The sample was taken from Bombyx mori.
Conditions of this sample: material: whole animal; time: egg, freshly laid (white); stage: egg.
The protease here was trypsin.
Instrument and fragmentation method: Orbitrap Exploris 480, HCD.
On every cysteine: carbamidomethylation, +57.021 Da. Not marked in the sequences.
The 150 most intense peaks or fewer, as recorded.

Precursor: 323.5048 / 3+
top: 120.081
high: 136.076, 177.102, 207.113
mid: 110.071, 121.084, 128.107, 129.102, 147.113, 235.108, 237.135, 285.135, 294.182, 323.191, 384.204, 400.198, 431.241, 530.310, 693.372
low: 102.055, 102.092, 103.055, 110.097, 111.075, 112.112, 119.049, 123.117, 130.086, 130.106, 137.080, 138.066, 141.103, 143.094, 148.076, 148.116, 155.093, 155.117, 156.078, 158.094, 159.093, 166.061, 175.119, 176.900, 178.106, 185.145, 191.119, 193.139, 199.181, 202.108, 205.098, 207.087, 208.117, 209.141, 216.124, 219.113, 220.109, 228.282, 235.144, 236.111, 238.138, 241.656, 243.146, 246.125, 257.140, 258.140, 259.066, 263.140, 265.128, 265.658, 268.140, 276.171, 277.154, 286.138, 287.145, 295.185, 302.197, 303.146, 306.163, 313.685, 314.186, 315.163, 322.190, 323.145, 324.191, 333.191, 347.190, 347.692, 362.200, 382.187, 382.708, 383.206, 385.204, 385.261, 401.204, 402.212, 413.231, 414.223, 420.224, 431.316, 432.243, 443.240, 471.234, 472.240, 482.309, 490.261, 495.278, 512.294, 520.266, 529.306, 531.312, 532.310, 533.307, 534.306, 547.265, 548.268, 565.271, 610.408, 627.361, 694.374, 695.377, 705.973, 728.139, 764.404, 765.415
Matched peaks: {"147.113": "y1 +K", "294.182": "y2 +F", "431.241": "y3 +H", "216.124": "y3 2+", "530.310": "y4 +V", "265.658": "y4 2+", "693.372": "y5 +Y", "347.190": "y5 2+", "764.404": "y6 +A", "382.708": "y6 2+", "205.098": "b2 +GF", "129.102": "y1-H2O", "130.086": "y1-NH3", "276.171": "y2-H2O", "277.154": "y2-NH3", "413.231": "y3-H2O", "177.102": "a2", "191.119": "int FA-CO", "207.113": "int AY-CO", "209.141": "int VH-CO", "219.113": "int FA", "235.108": "int AY", "235.144": "int YV-CO", "237.135": "int VH", "257.140": "int HF-CO", "263.140": "int YV", "285.135": "int HF", "384.204": "int VHF", "400.198": "int YVH", "471.234": "int AYVH", "547.265": "int YVHF", "110.071": "Imm-H", "120.081": "Imm-F", "136.076": "Imm-Y", "111.075": "Imm-H 13C", "121.084": "Imm-F 13C", "130.106": "y1-H2O 13C", "137.080": "Imm-Y 13C", "148.116": "y1 13C", "178.106": "a2 13C", "208.117": "int AY-CO 13C", "236.111": "int AY 13C", "238.138": "int VH 13C", "286.138": "int HF 13C", "287.145": "int HF 13C2", "295.185": "y2 13C", "347.692": "y5 2+ 13C", "383.206": "y6 2+ 13C", "385.204": "int VHF 13C", "401.204": "int YVH 13C", "432.243": "y3 13C", "472.240": "int AYVH 13C", "531.312": "y4 13C", "548.268": "int YVHF 13C", "694.374": "y5 13C", "695.377": "y5 13C2"}
Sequence: GFAYVHFK - confident
Modified residues: none | Molecular formula: C49H65N11O10 | Calculated monoisotopic mass: 967.4916 Da | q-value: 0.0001 | From protein: Eukaryotic translation initiation factor 3 subunit G (eIF3-S4, Q1HE00) | Protein positions: 234-241 | Neutral mass: 967.493 Da | Residues whose order the peaks leave open: G1-F2